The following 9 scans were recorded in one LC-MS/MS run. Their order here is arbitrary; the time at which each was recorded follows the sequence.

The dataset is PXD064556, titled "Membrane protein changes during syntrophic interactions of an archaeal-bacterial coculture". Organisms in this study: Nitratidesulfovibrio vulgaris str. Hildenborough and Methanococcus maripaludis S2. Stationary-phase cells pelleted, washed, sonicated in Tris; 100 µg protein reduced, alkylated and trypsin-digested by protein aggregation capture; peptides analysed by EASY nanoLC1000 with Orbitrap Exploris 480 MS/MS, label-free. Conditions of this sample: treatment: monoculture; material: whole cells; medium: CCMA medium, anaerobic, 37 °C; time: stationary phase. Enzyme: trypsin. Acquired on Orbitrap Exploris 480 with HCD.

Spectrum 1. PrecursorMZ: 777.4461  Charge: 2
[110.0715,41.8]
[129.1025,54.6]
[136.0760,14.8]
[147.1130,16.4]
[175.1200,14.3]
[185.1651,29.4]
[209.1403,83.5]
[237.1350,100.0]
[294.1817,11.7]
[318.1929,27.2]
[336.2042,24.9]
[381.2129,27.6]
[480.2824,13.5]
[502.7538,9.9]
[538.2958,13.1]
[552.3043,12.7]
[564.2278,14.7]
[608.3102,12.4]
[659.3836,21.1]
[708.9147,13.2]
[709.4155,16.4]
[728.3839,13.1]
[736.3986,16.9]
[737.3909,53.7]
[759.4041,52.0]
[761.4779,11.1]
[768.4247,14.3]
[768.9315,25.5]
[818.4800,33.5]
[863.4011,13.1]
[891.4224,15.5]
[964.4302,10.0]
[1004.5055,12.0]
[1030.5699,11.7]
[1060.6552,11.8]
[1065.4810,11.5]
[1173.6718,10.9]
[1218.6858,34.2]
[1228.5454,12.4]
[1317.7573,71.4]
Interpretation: HVVSANKGPLAVSFK (firm)
Matched peaks: 110.07 (imm. H) | 129.10 (y1-H2O) | 147.11 (y1) | 209.14 (a2) | 237.14 (b2) | 294.18 (y2) | 318.19 (b3-H2O) | 336.20 (b3) | 381.21 (y3) | 480.28 (y4) | 608.31 (b6) | 659.38 (y13 2+) | 708.91 (y14 2+) | 709.42 (y14 2+ iso1) | 768.93 (prec-NH3 2+) | 818.48 (y8) | 1173.67 (b12) | 1218.69 (y12) | 1317.76 (y13)
RT: 18.3 min

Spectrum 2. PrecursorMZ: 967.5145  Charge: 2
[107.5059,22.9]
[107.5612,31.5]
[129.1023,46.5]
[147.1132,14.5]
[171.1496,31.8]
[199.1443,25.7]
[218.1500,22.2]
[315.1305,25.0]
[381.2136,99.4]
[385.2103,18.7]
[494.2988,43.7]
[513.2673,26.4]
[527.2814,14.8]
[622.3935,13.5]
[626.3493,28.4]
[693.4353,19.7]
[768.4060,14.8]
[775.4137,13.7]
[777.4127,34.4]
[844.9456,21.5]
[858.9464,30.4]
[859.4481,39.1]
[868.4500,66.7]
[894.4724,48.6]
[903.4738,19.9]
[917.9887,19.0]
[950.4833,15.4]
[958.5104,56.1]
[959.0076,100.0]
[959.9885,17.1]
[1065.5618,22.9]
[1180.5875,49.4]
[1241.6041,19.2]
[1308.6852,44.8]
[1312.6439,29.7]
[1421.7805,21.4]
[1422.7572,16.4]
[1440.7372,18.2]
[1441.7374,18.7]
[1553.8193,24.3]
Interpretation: VVGEQLKDNEEAKIYAK (firm)
Matched peaks: 129.10 (y1-H2O) | 147.11 (y1) | 171.15 (a2) | 199.14 (b2) | 218.15 (y2) | 315.13 (int. GEQ) | 381.21 (y3) | 385.21 (b4) | 494.30 (y4) | 513.27 (b5) | 622.39 (y5) | 626.35 (b6) | 693.44 (y6) | 768.41 (b14-H2O 2+) | 775.41 (y13 2+) | 777.41 (b14 2+) | 858.95 (b15 2+) | 859.45 (y15-H2O 2+) | 868.45 (y15 2+) | 894.47 (b16 2+) | 917.99 (y16 2+) | 958.51 (prec-H2O 2+) | 959.01 (prec-NH3 2+) | 1065.56 (y9) | 1180.59 (y10) | 1241.60 (b11) | 1308.69 (y11) | 1312.64 (b12) | 1421.78 (y12) | 1440.74 (b13) | 1441.74 (b13 iso1) | 1553.82 (b14)
RT: 16.6 min

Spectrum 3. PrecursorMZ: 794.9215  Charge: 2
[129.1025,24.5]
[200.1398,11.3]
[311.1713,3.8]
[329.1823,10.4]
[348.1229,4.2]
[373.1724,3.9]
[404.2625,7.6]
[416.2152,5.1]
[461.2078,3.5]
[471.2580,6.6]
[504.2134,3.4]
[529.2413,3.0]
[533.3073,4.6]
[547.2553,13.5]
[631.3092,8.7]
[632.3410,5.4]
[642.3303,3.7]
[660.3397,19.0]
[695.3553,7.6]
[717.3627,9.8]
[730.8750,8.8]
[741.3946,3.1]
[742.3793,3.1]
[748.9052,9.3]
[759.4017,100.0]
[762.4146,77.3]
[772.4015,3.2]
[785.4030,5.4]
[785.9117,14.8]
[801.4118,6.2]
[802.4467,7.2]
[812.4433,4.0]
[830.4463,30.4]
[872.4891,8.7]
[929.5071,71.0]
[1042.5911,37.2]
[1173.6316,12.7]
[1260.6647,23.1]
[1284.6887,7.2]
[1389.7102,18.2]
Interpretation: AKESMIGIPEETRK (firm)
Matched peaks: 129.10 (y1-H2O) | 200.14 (b2) | 311.17 (b3-H2O) | 329.18 (b3) | 348.12 (int. ESM) | 404.26 (y3) | 416.22 (b4) | 461.21 (int. ESMI) | 529.24 (b5-H2O) | 533.31 (y4) | 547.26 (b5) | 632.34 (a6) | 642.33 (b6-H2O) | 660.34 (b6) | 695.36 (y12 2+) | 717.36 (b7) | 741.39 (y6-H2O) | 742.38 (y6-NH3) | 759.40 (y6) | 785.91 (prec-H2O 2+) | 802.45 (a8) | 812.44 (b8-H2O) | 830.45 (b8) | 872.49 (y7) | 929.51 (y8) | 1042.59 (y9) | 1173.63 (y10) | 1260.66 (y11) | 1389.71 (y12)
RT: 15.4 min

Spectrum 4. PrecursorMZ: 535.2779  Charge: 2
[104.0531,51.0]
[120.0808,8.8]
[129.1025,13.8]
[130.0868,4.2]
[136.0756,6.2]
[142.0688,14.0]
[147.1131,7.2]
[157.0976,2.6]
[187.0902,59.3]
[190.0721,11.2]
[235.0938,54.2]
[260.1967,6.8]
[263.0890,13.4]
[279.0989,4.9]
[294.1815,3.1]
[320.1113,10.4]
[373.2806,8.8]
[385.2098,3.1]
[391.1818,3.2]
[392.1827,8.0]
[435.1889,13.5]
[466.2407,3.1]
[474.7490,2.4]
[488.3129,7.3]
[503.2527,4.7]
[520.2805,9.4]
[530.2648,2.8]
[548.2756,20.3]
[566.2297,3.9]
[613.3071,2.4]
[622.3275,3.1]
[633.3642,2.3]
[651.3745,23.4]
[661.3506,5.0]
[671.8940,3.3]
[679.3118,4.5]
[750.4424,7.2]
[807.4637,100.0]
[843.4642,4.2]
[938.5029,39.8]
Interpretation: MMGVYDLIK (firm)
Matched peaks: 104.05 (imm. M) | 129.10 (y1-H2O) | 130.09 (y1-NH3) | 136.08 (imm. Y) | 147.11 (y1) | 157.10 (int. GV) | 235.09 (a2) | 260.20 (y2) | 263.09 (b2) | 279.10 (int. YD) | 320.11 (b3) | 373.28 (y3) | 392.18 (int. YDL) | 435.19 (int. GVYD) | 488.31 (y4) | 633.36 (y5-H2O) | 651.37 (y5) | 750.44 (y6) | 807.46 (y7) | 938.50 (y8)
RT: 34.3 min

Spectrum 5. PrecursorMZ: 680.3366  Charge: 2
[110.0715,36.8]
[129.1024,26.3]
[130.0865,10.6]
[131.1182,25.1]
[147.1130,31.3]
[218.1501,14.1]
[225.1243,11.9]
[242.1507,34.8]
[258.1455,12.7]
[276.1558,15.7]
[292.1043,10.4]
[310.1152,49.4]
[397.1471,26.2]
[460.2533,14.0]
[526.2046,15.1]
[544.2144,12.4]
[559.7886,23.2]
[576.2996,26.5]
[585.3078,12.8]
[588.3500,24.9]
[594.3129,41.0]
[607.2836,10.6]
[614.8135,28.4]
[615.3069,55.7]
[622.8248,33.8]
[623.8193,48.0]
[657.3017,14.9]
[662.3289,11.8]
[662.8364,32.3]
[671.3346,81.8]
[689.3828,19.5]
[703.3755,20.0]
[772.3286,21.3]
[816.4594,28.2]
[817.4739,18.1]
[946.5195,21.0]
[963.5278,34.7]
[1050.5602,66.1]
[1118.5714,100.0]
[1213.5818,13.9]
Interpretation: DGHSFLDKNQAK (firm)
Matched peaks: 110.07 (imm. H) | 129.10 (y1-H2O) | 130.09 (y1-NH3) | 147.11 (y1) | 218.15 (y2) | 292.10 (b3-H2O) | 310.12 (b3) | 397.15 (b4) | 460.25 (y4) | 526.20 (b5-H2O) | 544.21 (b5) | 585.31 (y10-H2O 2+) | 588.35 (y5) | 594.31 (y10 2+) | 607.28 (b11 2+) | 622.82 (y11 2+) | 657.30 (b6) | 671.33 (prec-H2O 2+) | 703.38 (y6) | 772.33 (b7) | 816.46 (y7) | 963.53 (y8) | 1050.56 (y9)
Another precursor seems to contribute: IQGDEKISNVEK/2 at m/z 680.37, with 242.15 (b2) | 276.16 (y2) | 576.30 (y5) | 689.38 (y6) | 817.47 (y7) | 946.52 (y8) | 1118.57 (y10)
RT: 10.5 min

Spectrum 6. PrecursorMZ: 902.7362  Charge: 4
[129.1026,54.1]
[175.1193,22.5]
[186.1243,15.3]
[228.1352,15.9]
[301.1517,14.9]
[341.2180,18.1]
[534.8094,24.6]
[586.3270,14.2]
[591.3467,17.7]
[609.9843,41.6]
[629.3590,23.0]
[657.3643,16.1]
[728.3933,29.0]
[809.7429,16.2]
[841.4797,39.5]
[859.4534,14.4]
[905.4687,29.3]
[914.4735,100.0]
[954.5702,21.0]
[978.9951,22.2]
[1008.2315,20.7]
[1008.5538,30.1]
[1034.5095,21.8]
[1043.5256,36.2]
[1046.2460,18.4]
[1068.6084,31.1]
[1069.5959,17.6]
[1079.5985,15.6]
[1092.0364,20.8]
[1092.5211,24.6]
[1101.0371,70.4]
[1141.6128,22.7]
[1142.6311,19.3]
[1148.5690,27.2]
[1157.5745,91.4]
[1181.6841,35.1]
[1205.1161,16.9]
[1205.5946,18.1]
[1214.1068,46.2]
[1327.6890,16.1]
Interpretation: GKDATLAAIINIILDEEPETQDDIADRLGVSRR (firm)
Matched peaks: 175.12 (y1) | 186.12 (b2) | 228.14 (int. IN) | 301.15 (b3) | 341.22 (int. IIN) | 534.81 (b11 2+) | 586.33 (b6) | 591.35 (b12 2+) | 609.98 (y16 3+) | 629.36 (y11 2+) | 657.36 (b7) | 728.39 (b8) | 809.74 (y21 3+) | 841.48 (b9) | 905.47 (y16-H2O 2+) | 914.47 (y16 2+) | 954.57 (b10) | 979.00 (y17 2+) | 1034.51 (y18-H2O 2+) | 1043.53 (y18 2+) | 1068.61 (b11) | 1092.04 (y19-H2O 2+) | 1092.52 (y19-NH3 2+) | 1101.04 (y19 2+) | 1141.61 (y31 3+) | 1148.57 (y20-H2O 2+) | 1157.57 (y20 2+) | 1181.68 (b12) | 1205.12 (y21-H2O 2+) | 1205.59 (y21-NH3 2+) | 1214.11 (y21 2+) | 1327.69 (y23 2+)
RT: 51.4 min

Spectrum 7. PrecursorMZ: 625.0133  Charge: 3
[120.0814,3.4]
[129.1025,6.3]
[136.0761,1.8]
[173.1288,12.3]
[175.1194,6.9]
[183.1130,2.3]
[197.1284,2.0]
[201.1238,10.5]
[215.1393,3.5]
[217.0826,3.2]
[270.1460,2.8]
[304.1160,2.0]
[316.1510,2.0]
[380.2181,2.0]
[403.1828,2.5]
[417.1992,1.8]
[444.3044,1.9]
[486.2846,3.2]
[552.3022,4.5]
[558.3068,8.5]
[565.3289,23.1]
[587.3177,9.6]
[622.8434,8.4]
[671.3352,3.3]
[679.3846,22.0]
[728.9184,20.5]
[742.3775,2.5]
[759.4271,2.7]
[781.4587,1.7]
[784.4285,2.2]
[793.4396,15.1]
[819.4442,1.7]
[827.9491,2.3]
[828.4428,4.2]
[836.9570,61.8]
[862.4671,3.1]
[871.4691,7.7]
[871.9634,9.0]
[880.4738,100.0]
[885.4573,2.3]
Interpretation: ISSEVLDKLEWEIRR (firm)
Matched peaks: 173.13 (a2) | 175.12 (y1) | 183.11 (b2-H2O) | 201.12 (b2) | 217.08 (int. SE) | 270.15 (b3-H2O) | 304.12 (int. SSE) | 316.15 (int. SEV) | 380.22 (y5 2+) | 403.18 (int. SSEV) | 417.20 (b4) | 444.30 (y3) | 558.31 (y13 3+) | 565.33 (y8 2+) | 587.32 (y14 3+) | 622.84 (y9 2+) | 679.38 (y10 2+) | 728.92 (y11 2+) | 759.43 (y5) | 784.43 (y12-H2O 2+) | 793.44 (y12 2+) | 827.95 (y13-H2O 2+) | 828.44 (y13-NH3 2+) | 836.96 (y13 2+) | 871.47 (y14-H2O 2+) | 871.96 (y14-NH3 2+) | 880.47 (y14 2+)
RT: 32.9 min

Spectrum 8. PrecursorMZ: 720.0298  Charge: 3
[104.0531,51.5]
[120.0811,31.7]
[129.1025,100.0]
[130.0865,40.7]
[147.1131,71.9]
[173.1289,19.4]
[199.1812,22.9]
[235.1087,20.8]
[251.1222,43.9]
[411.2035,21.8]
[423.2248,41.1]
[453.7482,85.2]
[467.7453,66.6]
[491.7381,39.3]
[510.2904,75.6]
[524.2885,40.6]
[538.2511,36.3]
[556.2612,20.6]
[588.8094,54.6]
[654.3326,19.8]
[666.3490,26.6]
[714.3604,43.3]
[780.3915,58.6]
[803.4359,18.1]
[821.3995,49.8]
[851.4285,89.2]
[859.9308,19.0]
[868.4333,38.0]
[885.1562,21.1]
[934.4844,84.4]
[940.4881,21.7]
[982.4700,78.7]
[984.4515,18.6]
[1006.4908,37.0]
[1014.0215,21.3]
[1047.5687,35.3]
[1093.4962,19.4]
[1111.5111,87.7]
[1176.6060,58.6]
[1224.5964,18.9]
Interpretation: MFKREEIIEMANKDFEK (firm)
Matched peaks: 104.05 (imm. M) | 120.08 (imm. F) | 129.10 (y1-H2O) | 130.09 (y1-NH3) | 147.11 (y1) | 251.12 (a2) | 411.20 (b6 2+) | 423.22 (y3) | 467.75 (b7 2+) | 491.74 (y8 2+) | 524.29 (b8 2+) | 538.25 (y4) | 556.26 (y9 2+) | 588.81 (b9 2+) | 654.33 (b10 2+) | 666.35 (y5) | 714.36 (prec-NH3 3+) | 780.39 (y6) | 821.40 (b6) | 851.43 (y7) | 868.43 (b14 2+) | 934.48 (b7) | 940.49 (y15 2+) | 982.47 (y8) | 1006.49 (b16 2+) | 1014.02 (y16 2+) | 1047.57 (b8) | 1093.50 (y9-H2O) | 1111.51 (y9) | 1176.61 (b9) | 1224.60 (y10)
RT: 26.5 min

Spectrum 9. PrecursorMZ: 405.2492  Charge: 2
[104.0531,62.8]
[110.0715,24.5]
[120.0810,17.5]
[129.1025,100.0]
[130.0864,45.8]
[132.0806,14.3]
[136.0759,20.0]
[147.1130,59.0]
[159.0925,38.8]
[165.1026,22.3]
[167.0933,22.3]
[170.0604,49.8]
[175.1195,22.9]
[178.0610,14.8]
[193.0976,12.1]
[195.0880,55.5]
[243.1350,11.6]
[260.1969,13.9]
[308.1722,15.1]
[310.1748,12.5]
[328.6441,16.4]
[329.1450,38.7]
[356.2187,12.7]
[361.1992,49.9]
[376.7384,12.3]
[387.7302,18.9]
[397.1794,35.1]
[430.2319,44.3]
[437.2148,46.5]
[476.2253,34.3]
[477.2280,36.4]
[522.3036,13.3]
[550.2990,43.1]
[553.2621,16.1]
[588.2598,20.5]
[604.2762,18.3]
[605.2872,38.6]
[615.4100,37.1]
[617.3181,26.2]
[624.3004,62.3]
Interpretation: GHLEIIK (firm)
Matched peaks: 110.07 (imm. H) | 129.10 (y1-H2O) | 130.09 (y1-NH3) | 147.11 (y1) | 167.09 (a2) | 195.09 (b2) | 260.20 (y2) | 308.17 (b3) | 356.22 (int. LEI) | 376.74 (y6 2+) | 437.21 (b4) | 522.30 (a5) | 550.30 (b5) | 615.41 (y5)
RT: 13.7 min